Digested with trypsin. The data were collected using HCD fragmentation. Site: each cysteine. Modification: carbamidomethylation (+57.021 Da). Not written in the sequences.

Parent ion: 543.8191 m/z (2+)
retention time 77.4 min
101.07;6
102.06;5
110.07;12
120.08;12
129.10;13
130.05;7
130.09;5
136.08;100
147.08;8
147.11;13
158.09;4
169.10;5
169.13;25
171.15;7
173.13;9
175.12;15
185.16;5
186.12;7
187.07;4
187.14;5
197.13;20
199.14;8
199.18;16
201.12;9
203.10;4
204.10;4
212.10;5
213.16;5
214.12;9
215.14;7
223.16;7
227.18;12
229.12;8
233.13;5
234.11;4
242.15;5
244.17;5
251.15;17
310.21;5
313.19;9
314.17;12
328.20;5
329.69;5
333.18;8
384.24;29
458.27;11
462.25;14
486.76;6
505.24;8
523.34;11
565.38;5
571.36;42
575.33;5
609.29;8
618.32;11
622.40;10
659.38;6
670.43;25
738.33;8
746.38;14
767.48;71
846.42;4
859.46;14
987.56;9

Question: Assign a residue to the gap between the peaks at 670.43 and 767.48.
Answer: That is a gap of 97.05, so it matches proline (P) (residue mass 97.05).

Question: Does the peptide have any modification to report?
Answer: None to report.

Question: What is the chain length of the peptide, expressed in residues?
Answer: 10 amino acid residues.

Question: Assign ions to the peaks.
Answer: {"136.08": "imm Y", "767.48": "y7+", "571.36": "y5+", "384.24": "y7++", "670.43": "y6+", "129.10": "a2+", "458.27": "y4+", "987.56": "y9+", "565.38": "int. PVLVR", "310.21": "int. PVL", "203.10": "y2+"}

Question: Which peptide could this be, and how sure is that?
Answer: VGYPVLVRPS
Certainty: very strong, 99%

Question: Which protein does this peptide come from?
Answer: Pyrimidine-specific carbamoyl phosphate synthase-aspartate carbamoyl transferase (URA2, A0A1D8PTD1, Candida albicans), residues 1133 to 1142.

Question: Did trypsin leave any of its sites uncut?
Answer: Missed cleavages: none.